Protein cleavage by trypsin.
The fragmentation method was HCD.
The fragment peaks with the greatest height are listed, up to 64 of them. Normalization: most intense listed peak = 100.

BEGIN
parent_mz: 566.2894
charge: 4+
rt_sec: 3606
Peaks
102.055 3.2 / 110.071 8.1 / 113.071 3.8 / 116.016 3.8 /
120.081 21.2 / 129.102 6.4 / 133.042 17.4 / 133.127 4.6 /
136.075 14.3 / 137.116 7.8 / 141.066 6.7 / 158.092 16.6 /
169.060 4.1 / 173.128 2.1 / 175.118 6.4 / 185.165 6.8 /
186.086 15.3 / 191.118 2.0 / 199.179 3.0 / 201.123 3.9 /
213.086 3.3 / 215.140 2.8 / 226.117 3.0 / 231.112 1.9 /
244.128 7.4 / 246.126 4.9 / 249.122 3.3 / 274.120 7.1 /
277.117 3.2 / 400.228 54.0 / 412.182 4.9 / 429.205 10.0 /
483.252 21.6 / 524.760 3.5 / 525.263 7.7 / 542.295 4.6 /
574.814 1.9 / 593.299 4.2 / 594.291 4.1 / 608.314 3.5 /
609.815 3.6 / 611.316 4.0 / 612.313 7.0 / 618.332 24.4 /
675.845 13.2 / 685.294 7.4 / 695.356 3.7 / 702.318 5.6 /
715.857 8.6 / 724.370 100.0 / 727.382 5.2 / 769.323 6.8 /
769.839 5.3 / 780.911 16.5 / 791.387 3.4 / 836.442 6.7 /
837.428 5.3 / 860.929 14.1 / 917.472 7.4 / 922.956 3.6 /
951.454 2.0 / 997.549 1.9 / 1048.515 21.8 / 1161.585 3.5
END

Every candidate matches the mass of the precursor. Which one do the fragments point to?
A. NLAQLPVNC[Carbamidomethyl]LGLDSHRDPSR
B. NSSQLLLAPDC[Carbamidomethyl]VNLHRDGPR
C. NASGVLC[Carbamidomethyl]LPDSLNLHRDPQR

Selected: C, NASGVLC[Carbamidomethyl]LPDSLNLHRDPQR.

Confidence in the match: 99%
Explained peaks: immonium H 110.071, immonium C(cam) 133.042, a2 158.092, b2-NH3 169.060, internal-SL-CO 173.128, y1 175.118, b2 186.086, internal-SL 201.123, internal-PD 213.086, internal-PQ 226.117, internal-SGV 244.128, internal-LC[Carbamidomethyl]-CO 246.126, y4-H2O^2 249.122, internal-LC[Carbamidomethyl] 274.120, y3 400.228, b5-NH3 412.182, b5 429.205, y12^3 483.252, b6-NH3 525.263, b6 542.295, y9^2 574.814, y10-NH3^2 609.815, y10^2 618.332, y11^2 675.845, b7-NH3 685.294, b7 702.318, y12-NH3^2 715.857, y12^2 724.370, y13^2 780.911, y6-NH3 791.387, y14^2 860.929, y15^2 917.472, b17-H2O^2 922.956